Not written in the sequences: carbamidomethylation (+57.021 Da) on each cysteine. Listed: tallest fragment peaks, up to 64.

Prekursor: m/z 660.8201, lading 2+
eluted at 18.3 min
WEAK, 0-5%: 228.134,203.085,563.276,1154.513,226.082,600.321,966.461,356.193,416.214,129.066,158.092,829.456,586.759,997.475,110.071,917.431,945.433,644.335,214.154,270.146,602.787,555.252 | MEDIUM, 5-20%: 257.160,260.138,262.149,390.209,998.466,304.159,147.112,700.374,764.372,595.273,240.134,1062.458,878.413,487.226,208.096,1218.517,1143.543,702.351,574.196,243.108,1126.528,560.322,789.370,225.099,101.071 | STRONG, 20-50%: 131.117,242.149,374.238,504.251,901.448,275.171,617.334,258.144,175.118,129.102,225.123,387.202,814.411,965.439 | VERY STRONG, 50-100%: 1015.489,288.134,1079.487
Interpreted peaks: 175.12 y1 +R, 262.15 y2 +S, 390.21 y3 +Q, 504.25 y4 +N, 617.33 y5 +L, 764.37 y6 +M(ox), 878.41 y7 +N, 965.44 y8 +S, 1079.49 y9 +N, 242.15 b2 +IQ, 356.19 b3 +N, 158.09 y1-NH3, 487.23 y4-NH3, 700.37 y6-CH4SO, 814.41 y7-CH4SO, 901.45 y8-CH4SO, 1015.49 y9-CH4SO, 1062.46 y9-NH3, 1143.54 y10-CH4SO, 595.27 y10-H2O^2, 225.12 b2-NH3, 214.15 a2, 101.07 immonium Q
Sequence: IQNSNM(ox)LNQSR
How sure: secure, 99%
PTMs: oxidation on M6
Chemical formula: C51H89N19O20S
Mass error: +0.3 ppm
Explained intensity: 51%
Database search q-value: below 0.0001
Protein: ATPeV1E (MEDL_6893, A0A8S3Q8I9)
Position in protein: 70-80
Species: Mytilus edulis
Precursor neutral mass: 1319.626 Da

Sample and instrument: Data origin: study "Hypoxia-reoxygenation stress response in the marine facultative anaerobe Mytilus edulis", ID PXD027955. The sample material stems from Mytilus edulis. Experimental condition: material: digestive gland mitochondria; extract: phosphoprotein enrichment; treatment: normoxic control. The peptides come from proteins digested with trypsin. Note that the instrument was Q Exactive.